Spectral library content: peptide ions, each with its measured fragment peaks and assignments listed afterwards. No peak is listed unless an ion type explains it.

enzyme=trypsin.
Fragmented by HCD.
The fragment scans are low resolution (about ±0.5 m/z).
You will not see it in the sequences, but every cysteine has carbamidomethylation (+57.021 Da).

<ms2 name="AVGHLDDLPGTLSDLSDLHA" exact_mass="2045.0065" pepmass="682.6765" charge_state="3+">
<mz>209.13 227.11 337.24 340.25 365.23 455.25 478.39 542.30 593.44 613.40 655.42 708.42 709.39 770.42 771.47 793.50 803.48 821.53 822.56 839.58 857.49 975.59 1058.62 1059.68</mz>
<abundance>923 6918 1023 2362 1734 1113 973 2020 768 749 1236 4428 1708 1775 853 2311 913 9999 4658 714 2304 1477 1653 1020</abundance>
<assignment>"y2-H2O" "y2" "a4" "y3" "b4" "y4" "b5" "y5" "b6" "y12^2+" "y6" "b7" "b7 13C" "y7" "y7 13C" "a8" "b8-H2O" "b8" "b8 13C" "y8-H2O" "y8" "b10" "b11-H2O" "b11-H2O 13C"</assignment>
</ms2>
Confidence: secure